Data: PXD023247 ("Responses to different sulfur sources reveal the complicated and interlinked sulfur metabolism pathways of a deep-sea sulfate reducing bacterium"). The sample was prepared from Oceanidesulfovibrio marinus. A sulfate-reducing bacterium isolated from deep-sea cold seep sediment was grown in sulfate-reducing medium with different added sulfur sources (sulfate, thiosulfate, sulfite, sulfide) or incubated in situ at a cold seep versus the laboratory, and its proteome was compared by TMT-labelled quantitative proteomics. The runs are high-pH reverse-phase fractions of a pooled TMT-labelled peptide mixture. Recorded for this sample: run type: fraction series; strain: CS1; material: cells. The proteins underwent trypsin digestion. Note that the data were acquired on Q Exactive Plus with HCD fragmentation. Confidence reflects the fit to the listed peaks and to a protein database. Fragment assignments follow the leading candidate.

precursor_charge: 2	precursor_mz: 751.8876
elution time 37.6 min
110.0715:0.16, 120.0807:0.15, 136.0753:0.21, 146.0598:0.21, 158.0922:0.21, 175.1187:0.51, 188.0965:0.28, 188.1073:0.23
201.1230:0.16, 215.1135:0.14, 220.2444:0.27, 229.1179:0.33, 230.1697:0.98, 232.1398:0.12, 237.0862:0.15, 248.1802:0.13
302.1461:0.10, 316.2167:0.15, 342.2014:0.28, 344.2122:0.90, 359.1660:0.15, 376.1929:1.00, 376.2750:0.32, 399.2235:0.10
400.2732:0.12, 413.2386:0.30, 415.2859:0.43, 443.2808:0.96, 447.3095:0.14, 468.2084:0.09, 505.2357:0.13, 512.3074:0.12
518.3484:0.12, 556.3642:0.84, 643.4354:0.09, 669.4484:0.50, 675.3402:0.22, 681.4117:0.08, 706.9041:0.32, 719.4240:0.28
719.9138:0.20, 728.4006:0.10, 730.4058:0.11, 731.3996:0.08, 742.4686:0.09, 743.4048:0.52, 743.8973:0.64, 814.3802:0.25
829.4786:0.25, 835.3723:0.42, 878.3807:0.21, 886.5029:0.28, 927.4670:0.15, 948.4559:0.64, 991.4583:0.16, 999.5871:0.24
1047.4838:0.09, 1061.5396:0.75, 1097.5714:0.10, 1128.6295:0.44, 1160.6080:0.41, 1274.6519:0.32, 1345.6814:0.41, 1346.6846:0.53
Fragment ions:
* 175.12 = y1 +R
* 232.14 = y2 +G
* 878.38 = y8
* 991.46 = y9 +L
* 1274.65 = y12 +IAV
* 229.12 = b2 +DL
* 342.20 = b3 +I
* 413.24 = b4 +A
* 512.31 = b5 +V
* 158.09 = y1-NH3
* 215.11 = y2-NH3
* 814.38 = y8-CH4SO
* 927.47 = y9-CH4SO
* 1097.57 = y11-CH4SO
* 201.12 = a2
Proposed sequence: DLIAVLGENM[+15.9949]QAGR (confidence 0.75)